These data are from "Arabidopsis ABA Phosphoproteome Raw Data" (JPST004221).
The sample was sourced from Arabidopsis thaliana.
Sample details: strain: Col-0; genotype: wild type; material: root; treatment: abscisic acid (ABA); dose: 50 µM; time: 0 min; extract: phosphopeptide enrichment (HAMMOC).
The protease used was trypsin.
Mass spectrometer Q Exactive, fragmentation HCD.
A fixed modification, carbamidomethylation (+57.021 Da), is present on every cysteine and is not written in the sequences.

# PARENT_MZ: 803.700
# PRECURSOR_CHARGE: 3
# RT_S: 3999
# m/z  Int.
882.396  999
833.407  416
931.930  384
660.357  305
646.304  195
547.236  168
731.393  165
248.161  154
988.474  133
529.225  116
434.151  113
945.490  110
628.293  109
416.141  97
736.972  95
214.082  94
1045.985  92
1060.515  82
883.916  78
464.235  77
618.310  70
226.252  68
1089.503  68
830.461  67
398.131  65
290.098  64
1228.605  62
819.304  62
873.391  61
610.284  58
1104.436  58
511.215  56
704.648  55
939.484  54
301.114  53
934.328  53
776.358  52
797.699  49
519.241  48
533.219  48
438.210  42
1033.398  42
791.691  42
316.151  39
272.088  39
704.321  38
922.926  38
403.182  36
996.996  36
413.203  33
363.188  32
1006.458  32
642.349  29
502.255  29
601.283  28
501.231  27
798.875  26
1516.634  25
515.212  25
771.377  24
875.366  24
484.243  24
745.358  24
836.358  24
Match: GSSSDIVPDRS[+79.9663]PADDVAPVTDTK, near certain
Mods: phosphorylation on S11
Formula: C96H158N27O43P
Theoretical neutral mass: 2408.0744 Da
Intensity explained: 81%
Bonds covered: 15 of 22
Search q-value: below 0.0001
Order not shown by the fragments: G1-S3, P8-D9, R10-S11, P12-A13, P18-V19, T22-K23
Labelled peaks:
- y2, 248.161
- y3, 363.188
- y4, 464.235
- y6, 660.357
- y7, 731.393
- y8, 830.461
- y9, 945.490
- y10, 1060.515
- y12, 1228.605
- y14^2, 776.358
- y16^2, 882.396
- y17^2, 931.930
- y18^2, 988.474
- y19^2, 1045.985
- y20^2, 1089.503
- b5, 434.151
- b6, 547.236
- b7, 646.304
- b17^2, 875.366
- y6-18, 642.349
- y16-98^2, 833.407
- y16-18^2, 873.391
- y17-18^2, 922.926
- y18-98^2, 939.484
- y19-98^2, 996.996
- b3-18, 214.082
- b4-18, 301.114
- b5-18, 416.141
- b6-18, 529.225
- b7-18, 628.293
- a6, 519.241
- a7, 618.310
- precursor-18^3, 797.699
- internal SSD-18, 272.088
- internal SSD, 290.098
- internal SDI, 316.151
- internal SSDI, 403.182
- internal PVTD, 413.203